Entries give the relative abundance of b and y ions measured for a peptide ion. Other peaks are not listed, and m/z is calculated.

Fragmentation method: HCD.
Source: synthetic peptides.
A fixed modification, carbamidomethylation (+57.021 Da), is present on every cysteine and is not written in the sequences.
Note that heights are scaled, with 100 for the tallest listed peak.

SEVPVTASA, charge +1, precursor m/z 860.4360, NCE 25
177.087	2	y_2
217.082	4	b_2
316.150	8	b_3
349.172	5	y_4
413.203	10	b_4
512.271	12	b_5
545.293	100	y_6
613.319	12	b_6
644.361	8	y_7
684.356	33	b_7
771.388	15	b_8

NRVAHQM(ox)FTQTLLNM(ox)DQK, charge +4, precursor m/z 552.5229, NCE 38
147.113	56	y_1
271.151	11	b_2
275.171	39	y_2
353.691	67	b_6(2+)
367.847	13	b_9(3+)
370.220	12	b_3
390.198	16	y_3
427.208	100	b_7(2+)
441.257	44	b_4
500.743	66	b_8(2+)
537.234	25	y_4
551.267	64	b_9(2+)
578.316	76	b_5
615.296	61	b_10(2+)
651.277	82	y_5
665.820	23	b_11(2+)
706.374	31	b_6
764.361	87	y_6
853.410	10	b_7
877.445	12	y_7

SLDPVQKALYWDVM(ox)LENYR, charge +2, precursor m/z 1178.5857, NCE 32
201.123	15	b_2
316.150	22	b_3
413.203	14	b_4
512.271	23	b_5
640.330	29	b_6
839.462	60	b_8
858.924	19	y_13(2+)
952.546	27	b_9
1021.014	100	y_16(2+)
1055.483	44	y_8
1115.609	20	b_10
1241.562	67	y_9
1404.625	86	y_10
1517.709	76	y_11
1588.746	74	y_12
1716.841	41	y_13